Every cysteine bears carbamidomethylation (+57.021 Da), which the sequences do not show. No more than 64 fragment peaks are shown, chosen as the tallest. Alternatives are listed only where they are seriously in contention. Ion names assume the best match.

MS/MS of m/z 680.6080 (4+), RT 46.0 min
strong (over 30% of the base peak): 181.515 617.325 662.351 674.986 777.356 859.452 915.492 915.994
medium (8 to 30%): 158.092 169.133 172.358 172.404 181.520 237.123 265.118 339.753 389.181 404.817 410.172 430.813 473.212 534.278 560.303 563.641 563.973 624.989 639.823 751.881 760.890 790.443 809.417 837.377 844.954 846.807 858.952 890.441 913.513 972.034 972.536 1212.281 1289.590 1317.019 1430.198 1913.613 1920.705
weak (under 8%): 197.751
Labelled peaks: 560.303 y6, 617.325 y7, 777.356 y8, 389.181 y8^2+, 890.441 y9, 265.118 b2, 760.890 b13^2+, 809.417 b14^2+, 858.952 b15^2+, 915.492 b16^2+, 972.034 b17^2+, 410.172 b3-18, 751.881 b13-18^2+, 237.123 a2, 915.994 b16^2+ iso1, 972.536 b17^2+ iso1
Hits:
- YTYLLDKGITHSQPVLICGPTGTGK | probable, 90%
Chemical formula: C122H195N31O37S
Calculated monoisotopic mass: 2718.4051 Da
Error: -0.8 ppm
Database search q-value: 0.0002
Organism: Chlamydomonas reinhardtii
Precursor neutral mass: 2718.403 Da
Order not shown by the fragments: Y1-T2, Y3-Q13, P20-K25

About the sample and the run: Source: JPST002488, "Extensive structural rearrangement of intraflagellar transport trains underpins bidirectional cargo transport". The sample originates from Chlamydomonas reinhardtii. The sample: strain: CC-4422 (dhc1b-3, mt+); genotype: dhc1b-3 temperature-sensitive dynein-2 heavy chain mutant; material: cilia; treatment: 34 °C for 10 hours, in situ DSSO cross-linking; medium: Tris-acetate-phosphate (TAP); extract: DSSO cross-linked peptides, size exclusion chromatography fraction; fraction: SEC C4. Digest: trypsin. MS used: Orbitrap Eclipse.